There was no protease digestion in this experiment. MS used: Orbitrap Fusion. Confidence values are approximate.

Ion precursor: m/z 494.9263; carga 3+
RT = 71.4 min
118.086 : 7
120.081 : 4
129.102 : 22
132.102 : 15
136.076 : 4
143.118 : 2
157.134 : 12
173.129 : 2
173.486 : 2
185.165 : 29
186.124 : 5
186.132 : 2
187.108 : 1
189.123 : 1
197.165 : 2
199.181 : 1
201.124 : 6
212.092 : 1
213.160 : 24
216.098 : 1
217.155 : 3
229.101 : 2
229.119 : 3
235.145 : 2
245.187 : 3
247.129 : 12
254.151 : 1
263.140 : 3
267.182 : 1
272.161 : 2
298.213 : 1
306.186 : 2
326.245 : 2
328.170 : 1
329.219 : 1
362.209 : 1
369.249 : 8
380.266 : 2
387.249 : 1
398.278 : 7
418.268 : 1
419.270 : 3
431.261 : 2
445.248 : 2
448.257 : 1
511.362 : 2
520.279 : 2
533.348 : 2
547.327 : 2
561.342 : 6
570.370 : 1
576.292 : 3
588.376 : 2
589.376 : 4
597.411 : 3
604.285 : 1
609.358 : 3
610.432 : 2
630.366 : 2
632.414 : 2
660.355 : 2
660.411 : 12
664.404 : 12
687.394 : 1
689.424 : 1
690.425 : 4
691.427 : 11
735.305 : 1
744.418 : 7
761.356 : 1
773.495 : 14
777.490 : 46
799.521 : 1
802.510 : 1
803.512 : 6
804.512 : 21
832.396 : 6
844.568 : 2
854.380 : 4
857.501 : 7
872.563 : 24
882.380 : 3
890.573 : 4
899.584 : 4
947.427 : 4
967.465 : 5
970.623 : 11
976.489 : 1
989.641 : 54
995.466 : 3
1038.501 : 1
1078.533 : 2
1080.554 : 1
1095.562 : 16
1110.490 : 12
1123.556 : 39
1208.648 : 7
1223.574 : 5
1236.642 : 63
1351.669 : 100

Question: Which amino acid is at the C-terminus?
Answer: Leucine or isoleucine, symbol L/I.

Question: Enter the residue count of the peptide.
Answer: It has 13 residues.

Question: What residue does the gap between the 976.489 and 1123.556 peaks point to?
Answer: Measured gap 147.067 versus residue mass 147.068: a match to phenylalanine (F).

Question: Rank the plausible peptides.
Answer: KLYDAGRDGFIDL - confident, 99%

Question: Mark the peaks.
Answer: 120.08 immonium F; 132.10 y1; 136.08 immonium Y; 229.12 y2-H2O; 247.13 y2; 520.28 b4; 976.49 b9; 1095.56 a10; 1123.56 b10; 1208.65 a11; 1223.57 y11-H2O; 1236.64 b11; 1351.67 b12
Likely also present: ALLTGIISKA [z=2] - 298.21 b3; 418.27 y4; 588.38 y6; 689.42 y7; 802.51 y8